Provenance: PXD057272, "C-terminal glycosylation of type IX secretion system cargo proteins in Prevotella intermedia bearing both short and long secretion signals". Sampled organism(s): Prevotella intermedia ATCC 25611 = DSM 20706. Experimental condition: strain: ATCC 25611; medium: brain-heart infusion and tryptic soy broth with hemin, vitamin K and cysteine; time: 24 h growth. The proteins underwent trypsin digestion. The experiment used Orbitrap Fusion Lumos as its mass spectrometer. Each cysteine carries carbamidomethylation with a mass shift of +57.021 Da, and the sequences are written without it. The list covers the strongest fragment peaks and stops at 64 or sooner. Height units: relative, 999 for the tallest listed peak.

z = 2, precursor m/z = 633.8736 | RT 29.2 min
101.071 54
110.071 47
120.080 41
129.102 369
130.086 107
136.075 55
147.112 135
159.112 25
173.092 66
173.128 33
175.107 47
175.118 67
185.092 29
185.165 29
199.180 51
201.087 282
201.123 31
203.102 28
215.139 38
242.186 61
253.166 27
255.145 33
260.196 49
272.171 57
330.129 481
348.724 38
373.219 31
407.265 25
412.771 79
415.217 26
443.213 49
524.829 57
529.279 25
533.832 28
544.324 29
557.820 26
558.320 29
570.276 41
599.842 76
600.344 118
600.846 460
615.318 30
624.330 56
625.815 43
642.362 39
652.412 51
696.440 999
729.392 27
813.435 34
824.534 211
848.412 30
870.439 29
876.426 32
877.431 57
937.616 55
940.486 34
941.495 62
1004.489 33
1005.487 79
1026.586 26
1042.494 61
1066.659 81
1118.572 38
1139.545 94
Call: AEEIKPILTPR
Conf.: 0.99
Modified residues: none | Elemental formula: C57H99N15O17 | Calculated mass: 1265.7343 Da | Intensity explained: 49% | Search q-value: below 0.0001 | Organism: Prevotella intermedia | Precursor neutral mass: 1265.733 Da | Order not fixed by the main ion series: A1-E2, P6-L8
Fragment assignments: y6 (696.44) | b3 (330.13) | b2 (201.09) | y7 (824.53) | y9 (1066.66) | y7(2+) (412.77) | y1 (175.12) | a2 (173.09) | int(IK) (242.19) | y2 (272.17) | y9-H2O(2+) (524.83) | y8 (937.62) | b4 (443.21) | y6(2+) (348.72) | int(LT) (215.14) | y2-NH3 (255.15) | y3 (373.22) | y9(2+) (533.83) | a4 (415.22)